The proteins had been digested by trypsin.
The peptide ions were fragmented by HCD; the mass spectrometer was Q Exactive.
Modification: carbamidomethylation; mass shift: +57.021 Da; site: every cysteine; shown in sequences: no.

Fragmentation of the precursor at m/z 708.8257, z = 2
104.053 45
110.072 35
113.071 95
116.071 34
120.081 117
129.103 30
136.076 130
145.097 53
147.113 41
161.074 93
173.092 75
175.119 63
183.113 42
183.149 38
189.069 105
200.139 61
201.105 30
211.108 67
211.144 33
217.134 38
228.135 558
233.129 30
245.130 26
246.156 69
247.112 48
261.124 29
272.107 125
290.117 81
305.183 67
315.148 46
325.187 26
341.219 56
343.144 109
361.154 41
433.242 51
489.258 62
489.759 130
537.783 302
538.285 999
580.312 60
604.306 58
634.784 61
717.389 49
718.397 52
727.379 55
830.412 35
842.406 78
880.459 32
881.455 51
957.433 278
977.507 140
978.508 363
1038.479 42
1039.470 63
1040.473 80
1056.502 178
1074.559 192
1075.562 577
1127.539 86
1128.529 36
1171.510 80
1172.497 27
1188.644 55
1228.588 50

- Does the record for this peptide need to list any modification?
  No, none.

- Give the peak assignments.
  y1 at 147.113, y3 at 305.183, y4 at 433.242, y5 at 580.312, y6 at 727.379, y7 at 842.406, y8 at 957.433, y9 at 1056.502, y10 at 1127.539, y11 at 1228.588, b2 at 189.069, b3 at 290.117, b4 at 361.154, y1-H2O at 129.103, y9-NH3 at 1039.470, b3-H2O at 272.107, b4-H2O at 343.144, a2 at 161.074, immonium M at 104.053, immonium F at 120.081, y9-NH3 13C at 1040.473

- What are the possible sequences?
  GMTAVDDFFQGTK
Match confidence: 99%

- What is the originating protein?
  Dihydropyrimidinase like 3 (DPYSL3, A0A1D5PZ51, Gallus gallus), residues 166 to 178; it is shared, with other genes numbering 2.